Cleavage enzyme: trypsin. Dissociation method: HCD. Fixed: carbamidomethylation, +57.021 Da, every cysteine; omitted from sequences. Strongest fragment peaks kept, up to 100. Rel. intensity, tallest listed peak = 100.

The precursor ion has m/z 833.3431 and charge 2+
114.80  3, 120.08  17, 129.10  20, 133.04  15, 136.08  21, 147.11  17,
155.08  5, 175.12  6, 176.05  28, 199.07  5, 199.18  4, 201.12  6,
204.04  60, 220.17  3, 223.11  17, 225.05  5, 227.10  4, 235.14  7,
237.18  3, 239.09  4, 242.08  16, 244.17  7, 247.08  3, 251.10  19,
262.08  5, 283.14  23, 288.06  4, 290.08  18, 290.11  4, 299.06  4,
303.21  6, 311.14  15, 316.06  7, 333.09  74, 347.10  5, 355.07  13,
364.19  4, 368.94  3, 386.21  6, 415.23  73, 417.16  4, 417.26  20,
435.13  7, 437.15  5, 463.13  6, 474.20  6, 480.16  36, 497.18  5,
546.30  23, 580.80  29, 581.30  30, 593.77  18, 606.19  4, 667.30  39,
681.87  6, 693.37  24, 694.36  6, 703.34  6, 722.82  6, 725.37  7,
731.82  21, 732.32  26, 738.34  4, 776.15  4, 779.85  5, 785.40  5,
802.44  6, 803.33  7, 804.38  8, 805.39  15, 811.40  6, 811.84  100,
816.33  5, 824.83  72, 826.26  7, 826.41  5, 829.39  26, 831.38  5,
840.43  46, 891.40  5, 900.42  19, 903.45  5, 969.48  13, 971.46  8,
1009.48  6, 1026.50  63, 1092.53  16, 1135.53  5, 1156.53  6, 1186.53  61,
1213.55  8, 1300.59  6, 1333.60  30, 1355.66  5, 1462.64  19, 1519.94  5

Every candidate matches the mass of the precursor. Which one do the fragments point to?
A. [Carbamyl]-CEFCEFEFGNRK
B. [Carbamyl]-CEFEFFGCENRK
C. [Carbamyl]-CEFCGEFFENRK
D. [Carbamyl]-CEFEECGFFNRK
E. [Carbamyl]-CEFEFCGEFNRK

C, [Carbamyl]-CEFCGEFFENRK.

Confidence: very high
Assignments: 120.08 [imm(F)]; 129.10 [y1-18]; 133.04 [imm(C(cam))]; 147.11 [y1]; 176.05 [a1]; 204.04 [b1]; 303.21 [y2]; 333.09 [b2]; 347.10 [int CGE]; 417.26 [y3]; 437.15 [int EFC]; 480.16 [b3]; 546.30 [y4]; 593.77 [y9^2+]; 667.30 [y10^2+]; 693.37 [y5]; 722.82 [y11-18^2+]; 731.82 [y11^2+]; 732.32 [y11^2+ M+1]; 824.83 [precursor-17^2+]; 826.26 [b6]; 840.43 [y6]; 969.48 [y7]; 1009.48 [y8-17]; 1026.50 [y8]; 1186.53 [y9]; 1333.60 [y10]; 1462.64 [y11]